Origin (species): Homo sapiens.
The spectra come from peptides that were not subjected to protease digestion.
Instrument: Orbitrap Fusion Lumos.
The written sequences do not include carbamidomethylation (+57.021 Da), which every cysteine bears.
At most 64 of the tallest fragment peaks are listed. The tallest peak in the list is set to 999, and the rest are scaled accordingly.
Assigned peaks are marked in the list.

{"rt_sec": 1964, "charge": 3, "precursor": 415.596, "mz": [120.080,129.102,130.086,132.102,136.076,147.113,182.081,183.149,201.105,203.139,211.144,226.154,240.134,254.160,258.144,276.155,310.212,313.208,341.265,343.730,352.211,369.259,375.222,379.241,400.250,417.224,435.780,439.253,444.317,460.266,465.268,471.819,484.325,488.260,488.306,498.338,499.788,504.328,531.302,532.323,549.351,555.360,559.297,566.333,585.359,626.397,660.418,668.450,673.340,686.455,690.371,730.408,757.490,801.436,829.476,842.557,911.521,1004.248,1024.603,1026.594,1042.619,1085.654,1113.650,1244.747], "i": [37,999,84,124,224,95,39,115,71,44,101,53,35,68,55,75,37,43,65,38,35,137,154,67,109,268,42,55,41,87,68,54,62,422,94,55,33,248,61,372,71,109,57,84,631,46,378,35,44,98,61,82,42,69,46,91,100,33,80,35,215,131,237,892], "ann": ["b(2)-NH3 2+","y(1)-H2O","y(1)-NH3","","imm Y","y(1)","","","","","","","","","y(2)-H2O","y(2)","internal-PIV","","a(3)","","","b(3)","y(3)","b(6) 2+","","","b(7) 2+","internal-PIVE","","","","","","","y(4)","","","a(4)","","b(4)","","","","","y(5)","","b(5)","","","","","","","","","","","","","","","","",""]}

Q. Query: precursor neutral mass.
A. A neutral mass of 1243.766 Da follows from (m/z − 1.00728) × 3.

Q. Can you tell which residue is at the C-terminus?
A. K, lysine.

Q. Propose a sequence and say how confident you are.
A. RVIYKPIVEK (0.99)
Likely co-fragmented peptide: RPYAAGGKKLAL, charge 3, m/z 415.59; its peaks: y(1) 132.102, y(2) 203.139, b(2) 254.160, b(3) 417.224, y(4) 444.317, b(4) 488.260, b(5) 559.297, b(7) 673.340, y(7) 686.455, y(8) 757.490, b(8) 801.436, b(10) 1042.619, b(11) 1113.650